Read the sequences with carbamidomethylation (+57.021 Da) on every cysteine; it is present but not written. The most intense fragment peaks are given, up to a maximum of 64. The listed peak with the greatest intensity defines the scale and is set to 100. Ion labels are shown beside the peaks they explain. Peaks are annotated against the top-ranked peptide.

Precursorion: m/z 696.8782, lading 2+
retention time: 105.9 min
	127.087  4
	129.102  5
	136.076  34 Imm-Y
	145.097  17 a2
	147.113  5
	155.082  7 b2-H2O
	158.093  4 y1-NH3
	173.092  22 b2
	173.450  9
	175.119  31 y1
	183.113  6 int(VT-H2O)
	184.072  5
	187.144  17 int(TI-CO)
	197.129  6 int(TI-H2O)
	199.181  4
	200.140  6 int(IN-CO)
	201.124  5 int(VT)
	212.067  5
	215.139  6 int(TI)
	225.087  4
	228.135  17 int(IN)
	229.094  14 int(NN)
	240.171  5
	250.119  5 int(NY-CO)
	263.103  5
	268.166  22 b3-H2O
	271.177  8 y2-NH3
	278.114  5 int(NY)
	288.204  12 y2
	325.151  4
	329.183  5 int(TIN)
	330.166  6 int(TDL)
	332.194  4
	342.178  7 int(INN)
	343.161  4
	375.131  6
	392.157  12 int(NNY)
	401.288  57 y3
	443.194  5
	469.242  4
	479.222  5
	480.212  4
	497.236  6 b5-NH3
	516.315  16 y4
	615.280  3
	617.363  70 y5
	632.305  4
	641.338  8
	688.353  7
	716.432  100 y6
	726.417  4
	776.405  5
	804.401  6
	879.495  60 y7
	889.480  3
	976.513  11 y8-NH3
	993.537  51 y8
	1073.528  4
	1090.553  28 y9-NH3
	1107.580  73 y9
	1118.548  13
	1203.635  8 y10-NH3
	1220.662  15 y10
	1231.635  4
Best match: ATINNYVTDLLR - 0.99
PTMs: none
Chemical formula: C61H101N17O20
Calculated monoisotopic mass: 1391.7409 Da
Explained intensity: 84%
Backbone bonds with an ion: 10 of 11
Protein match: Alkaline shock response membrane anchor protein AmaP (HMPREF0397_1888, D5RFA3)
Residues: 98-109
Organism: Fusobacterium nucleatum
Precursor neutral mass: 1391.742 Da

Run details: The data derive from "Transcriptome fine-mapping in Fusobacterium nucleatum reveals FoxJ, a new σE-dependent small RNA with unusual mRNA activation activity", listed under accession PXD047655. This sample is of Fusobacterium nucleatum subsp. nucleatum ATCC 23726 origin. Experimental condition: strain: ATCC 23726; material: cells; genome: NZ_CP028109.1. Proteolysis: trypsin. Acquired on Orbitrap Fusion with HCD.